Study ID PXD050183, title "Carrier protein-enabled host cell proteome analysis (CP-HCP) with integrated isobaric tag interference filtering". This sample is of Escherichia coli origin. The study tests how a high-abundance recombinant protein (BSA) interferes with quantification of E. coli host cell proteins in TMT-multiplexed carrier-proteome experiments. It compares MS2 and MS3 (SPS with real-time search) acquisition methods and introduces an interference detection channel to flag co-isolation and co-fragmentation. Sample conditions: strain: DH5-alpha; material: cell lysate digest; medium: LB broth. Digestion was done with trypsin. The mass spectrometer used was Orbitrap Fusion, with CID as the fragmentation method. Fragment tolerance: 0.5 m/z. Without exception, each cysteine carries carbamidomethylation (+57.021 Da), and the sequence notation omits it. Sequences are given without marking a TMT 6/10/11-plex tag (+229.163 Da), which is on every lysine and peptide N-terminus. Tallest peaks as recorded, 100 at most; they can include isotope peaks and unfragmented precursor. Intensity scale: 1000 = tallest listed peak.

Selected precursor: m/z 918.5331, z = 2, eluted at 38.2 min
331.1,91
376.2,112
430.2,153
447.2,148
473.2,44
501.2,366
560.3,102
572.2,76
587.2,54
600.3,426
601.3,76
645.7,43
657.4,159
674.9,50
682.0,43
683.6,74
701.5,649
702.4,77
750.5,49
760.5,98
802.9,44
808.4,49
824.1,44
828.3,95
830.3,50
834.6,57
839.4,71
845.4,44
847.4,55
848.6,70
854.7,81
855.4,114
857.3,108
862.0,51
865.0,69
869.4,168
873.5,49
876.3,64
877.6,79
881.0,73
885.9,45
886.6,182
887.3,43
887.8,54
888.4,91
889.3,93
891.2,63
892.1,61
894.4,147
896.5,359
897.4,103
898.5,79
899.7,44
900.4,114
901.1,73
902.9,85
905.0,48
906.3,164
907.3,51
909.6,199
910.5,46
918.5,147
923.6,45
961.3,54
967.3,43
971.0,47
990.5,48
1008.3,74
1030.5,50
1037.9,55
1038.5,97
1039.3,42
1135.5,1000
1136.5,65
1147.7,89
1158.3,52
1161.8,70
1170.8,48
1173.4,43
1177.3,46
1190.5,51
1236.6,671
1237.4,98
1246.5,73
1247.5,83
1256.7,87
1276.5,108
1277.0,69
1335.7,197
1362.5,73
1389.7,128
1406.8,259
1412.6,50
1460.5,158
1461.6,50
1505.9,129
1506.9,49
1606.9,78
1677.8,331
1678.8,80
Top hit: TVAVTPDYAEIAK
Conf.: 0.99
Modifications: only the fixed ones
Monoisotopic mass: 1835.0446 Da
Mass error: +3.8 ppm
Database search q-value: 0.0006
Protein match: Respiratory nitrate reductase 1 alpha chain (narG, P09152)
Location: 278-290
Protein's organism: Escherichia coli
Observed mass: 1835.052 Da
Matched peaks: 1135.5 y8+, 1236.6 y9+, 701.5 b5+, 600.3 b4+, 501.2 b3+, 1406.8 y11+, 909.6 parent-H2O++, 1335.7 y10+, 430.2 b2+, 447.2 y2+, 1505.9 y12+, 1389.7 b11+, 376.2 y1+, 1276.5 b10+, 560.3 y3+, 1237.4 y9+ iso1, 760.5 y5+, 1038.5 y7+, 331.1 b1+, 1147.7 b9+, 702.4 b5+ iso1, 601.3 b4+ iso1, 1136.5 y8+ iso1, 1506.9 y12+ iso1, 923.6 y6+, 473.2 a3+